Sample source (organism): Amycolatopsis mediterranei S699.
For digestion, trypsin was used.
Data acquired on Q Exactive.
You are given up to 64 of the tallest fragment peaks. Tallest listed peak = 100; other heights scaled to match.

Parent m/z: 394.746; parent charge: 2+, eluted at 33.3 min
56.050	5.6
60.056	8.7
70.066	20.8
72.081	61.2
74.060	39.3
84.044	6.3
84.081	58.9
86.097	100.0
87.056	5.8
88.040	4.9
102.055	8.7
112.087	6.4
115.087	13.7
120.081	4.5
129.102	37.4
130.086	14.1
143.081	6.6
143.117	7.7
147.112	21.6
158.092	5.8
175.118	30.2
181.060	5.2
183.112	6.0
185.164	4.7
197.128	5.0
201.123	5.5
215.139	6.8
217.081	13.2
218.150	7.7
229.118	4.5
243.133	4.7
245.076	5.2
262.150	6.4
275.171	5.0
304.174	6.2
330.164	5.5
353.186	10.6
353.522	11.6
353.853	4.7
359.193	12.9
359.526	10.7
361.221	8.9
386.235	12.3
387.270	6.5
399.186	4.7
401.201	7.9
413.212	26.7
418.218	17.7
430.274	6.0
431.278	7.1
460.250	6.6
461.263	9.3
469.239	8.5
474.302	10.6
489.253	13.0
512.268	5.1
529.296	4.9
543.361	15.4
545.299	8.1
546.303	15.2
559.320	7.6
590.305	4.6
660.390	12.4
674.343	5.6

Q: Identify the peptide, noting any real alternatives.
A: KATDLIK - 98%

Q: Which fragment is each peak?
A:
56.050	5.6 unassigned
60.056	8.7 unassigned
70.066	20.8 unassigned
72.081	61.2 unassigned
74.060	39.3 immonium T
84.044	6.3 unassigned
84.081	58.9 immonium K-NH3
86.097	100.0 immonium L/I
87.056	5.8 unassigned
88.040	4.9 immonium D
102.055	8.7 unassigned
112.087	6.4 unassigned
115.087	13.7 unassigned
120.081	4.5 unassigned
129.102	37.4 y1-H2O
130.086	14.1 y1-NH3
143.081	6.6 unassigned
143.117	7.7 unassigned
147.112	21.6 y1
158.092	5.8 unassigned
175.118	30.2 unassigned
181.060	5.2 unassigned
183.112	6.0 b2-NH3
185.164	4.7 unassigned
197.128	5.0 unassigned
201.123	5.5 unassigned
215.139	6.8 unassigned
217.081	13.2 unassigned
218.150	7.7 unassigned
229.118	4.5 unassigned
243.133	4.7 unassigned
245.076	5.2 unassigned
262.150	6.4 unassigned
275.171	5.0 unassigned
304.174	6.2 unassigned
330.164	5.5 internal-TDL
353.186	10.6 unassigned
353.522	11.6 unassigned
353.853	4.7 unassigned
359.193	12.9 unassigned
359.526	10.7 unassigned
361.221	8.9 unassigned
386.235	12.3 precursor-NH3 2+
387.270	6.5 unassigned
399.186	4.7 b4-NH3
401.201	7.9 internal-ATDL
413.212	26.7 unassigned
418.218	17.7 unassigned
430.274	6.0 unassigned
431.278	7.1 unassigned
460.250	6.6 unassigned
461.263	9.3 unassigned
469.239	8.5 unassigned
474.302	10.6 unassigned
489.253	13.0 unassigned
512.268	5.1 b5-NH3
529.296	4.9 b5
543.361	15.4 unassigned
545.299	8.1 unassigned
546.303	15.2 unassigned
559.320	7.6 unassigned
590.305	4.6 unassigned
660.390	12.4 y6
674.343	5.6 unassigned